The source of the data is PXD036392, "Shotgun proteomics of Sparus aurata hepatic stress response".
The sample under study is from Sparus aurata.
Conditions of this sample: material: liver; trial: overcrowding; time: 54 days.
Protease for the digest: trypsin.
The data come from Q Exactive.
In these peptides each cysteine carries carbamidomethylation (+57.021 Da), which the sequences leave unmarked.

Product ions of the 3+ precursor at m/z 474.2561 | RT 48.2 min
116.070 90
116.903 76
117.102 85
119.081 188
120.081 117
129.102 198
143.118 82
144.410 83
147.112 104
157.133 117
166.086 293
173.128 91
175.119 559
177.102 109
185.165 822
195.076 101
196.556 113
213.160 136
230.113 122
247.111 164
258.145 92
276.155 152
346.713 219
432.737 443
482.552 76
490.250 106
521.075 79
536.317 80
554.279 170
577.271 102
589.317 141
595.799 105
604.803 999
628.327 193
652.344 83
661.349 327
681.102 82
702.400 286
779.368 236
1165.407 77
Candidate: VITQDGDRFTIR
Estimated probability: 99%
Competing matches: none found
Modified residues: none
Formula: C61H101N19O20
Calculated mass: 1419.7470 Da
Intensity explained: 56%
Bond coverage: 8 of 11
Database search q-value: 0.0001
Protein match: Cellular retinoic acid-binding protein 1 (RBP7, A0A671WE28)
Location: 42-53
Species: Sparus aurata
Observed mass: 1419.746 Da
Fragment annotation: 604.803 y10(2+); 185.165 a2; 175.119 y1; 432.737 y7(2+); 661.349 y11(2+); 346.713 y5(2+); 554.279 y9(2+); 213.160 b2; 230.113 internal TQ; 120.081 imm F; 490.250 y8(2+); 595.799 y10-H2O(2+); 652.344 y11-H2O(2+); 536.317 y4